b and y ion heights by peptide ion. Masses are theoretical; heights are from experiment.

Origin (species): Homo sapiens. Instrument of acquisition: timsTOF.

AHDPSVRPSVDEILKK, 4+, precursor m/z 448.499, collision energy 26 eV
275.208: 29 "y2", 324.130: 19 "b3", 382.196: 100 "b7++", 388.292: 62 "y3"
430.722: 27 "b8++", 474.238: 60 "b9++", 501.376: 18 "y4", 508.215: 23 "b5"
514.803: 45 "y9++", 581.286: 35 "b11++", 607.283: 20 "b6", 630.419: 14 "y5"
642.388: 11 "y11++", 645.807: 54 "b12++", 685.904: 40 "y12++", 734.430: 17 "y13++"
745.445: 15 "y6"

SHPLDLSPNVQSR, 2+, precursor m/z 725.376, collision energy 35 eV
225.098: 71 "b2", 435.235: 56 "b4", 550.262: 69 "b5", 663.346: 100 "b6"
700.374: 42 "y6", 750.378: 79 "b7", 787.406: 77 "y7", 900.490: 57 "y8"
1015.517: 30 "y9", 1225.654: 60 "y11"

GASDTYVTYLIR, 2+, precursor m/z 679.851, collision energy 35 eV
216.098: 14 "b3", 288.203: 27 "y2", 331.125: 23 "b4", 401.287: 28 "y3"
432.173: 46 "b5", 564.350: 31 "y4", 595.236: 31 "b6", 665.398: 46 "y5"
694.304: 12 "b7", 764.466: 100 "y6", 795.352: 29 "b8", 927.530: 31 "y7"
1028.578: 27 "y8", 1143.604: 33 "y9", 1184.583: 28 "b11", 1230.636: 18 "y10"

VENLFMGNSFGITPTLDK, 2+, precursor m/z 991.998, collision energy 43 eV
262.140: 44 "y2", 343.161: 48 "b3", 375.224: 57 "y3", 456.245: 59 "b4"
476.271: 66 "y4", 573.324: 86 "y5", 603.314: 70 "b5", 674.372: 71 "y6"
734.354: 29 "b6", 787.456: 18 "y7", 791.376: 21 "b7", 844.477: 100 "y8"
905.419: 30 "b8", 991.546: 35 "y9", 992.451: 30 "b9", 1078.578: 16 "y10"
1139.519: 30 "b10", 1192.621: 47 "y11", 1196.541: 45 "b11", 1249.642: 41 "y12"
1309.625: 31 "b12", 1380.683: 41 "y13", 1410.672: 24 "b13", 1527.751: 22 "y14"
1640.835: 28 "y15"

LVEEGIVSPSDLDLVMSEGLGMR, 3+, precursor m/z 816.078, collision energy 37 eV
213.160: 59 "b2", 363.181: 71 "y3", 476.265: 37 "y4", 490.239: 75 "y9++"
528.266: 57 "b5", 533.286: 36 "y5", 641.350: 39 "b6", 662.329: 80 "y6"
718.350: 94 "y13++", 740.419: 56 "b7", 749.361: 28 "y7", 810.392: 72 "y15++"
827.451: 38 "b8", 880.402: 100 "y8", 903.442: 60 "y17++", 979.470: 47 "y9"
1092.554: 20 "y10", 1117.538: 47 "y21++", 1239.647: 40 "b12", 1354.674: 32 "b13"

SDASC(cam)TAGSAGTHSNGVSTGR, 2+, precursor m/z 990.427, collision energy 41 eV
361.135: 76 "b4", 420.220: 84 "y4", 576.310: 59 "y6", 622.214: 45 "b6"
690.353: 59 "y7", 693.251: 42 "b7", 777.385: 72 "y8", 908.341: 49 "b10"
914.444: 57 "y9", 1015.492: 38 "y10", 1066.411: 28 "b12", 1072.513: 100 "y11"
1143.550: 50 "y12", 1230.582: 55 "y13", 1287.604: 36 "y14", 1290.501: 41 "b14"
1358.641: 41 "y15", 1560.634: 77 "b17"

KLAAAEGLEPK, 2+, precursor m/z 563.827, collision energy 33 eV
242.186: 56 "b2", 244.166: 60 "y2", 313.223: 30 "b3", 373.208: 37 "y3"
455.298: 44 "b5", 486.292: 21 "y4", 543.314: 72 "y5", 641.362: 26 "b7"
672.356: 34 "y6", 743.393: 41 "y7", 754.446: 28 "b8", 814.430: 16 "y8"
883.488: 17 "b9", 885.468: 100 "y9", 980.541: 36 "b10", 998.552: 17 "y10"

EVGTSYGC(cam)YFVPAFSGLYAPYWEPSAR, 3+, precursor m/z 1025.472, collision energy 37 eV
430.241: 29 "y4", 503.243: 52 "y8++", 538.762: 40 "y9++", 559.283: 33 "y5"
620.293: 37 "y10++", 637.283: 22 "b6", 705.346: 41 "y12++", 745.363: 36 "y6"
748.862: 100 "y13++", 822.396: 37 "y14++", 854.335: 25 "b8", 906.441: 38 "y16++"
955.975: 30 "y17++", 1005.479: 60 "y8", 1017.398: 19 "b9", 1029.510: 25 "y18++"
1076.516: 27 "y9", 1164.467: 25 "b10", 1191.057: 29 "y20++", 1239.579: 34 "y10"
1263.535: 21 "b11", 1431.625: 25 "b13", 1578.693: 24 "b14"

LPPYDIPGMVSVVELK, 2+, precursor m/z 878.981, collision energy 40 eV
260.197: 39 "y2", 308.197: 42 "b3", 389.239: 28 "y3", 471.260: 40 "b4"
488.308: 34 "y4", 586.287: 43 "b5", 587.376: 16 "y5", 674.408: 20 "y6"
699.371: 100 "b6", 773.477: 19 "y7", 796.424: 12 "b7", 904.517: 9 "y8"
961.539: 24 "y9", 984.486: 20 "b9", 1058.591: 88 "y10", 1083.554: 35 "b10"
1171.676: 26 "y11", 1269.655: 7 "b12", 1286.702: 34 "y12", 1449.766: 12 "y13"
1497.766: 19 "b14", 1546.819: 22 "y14"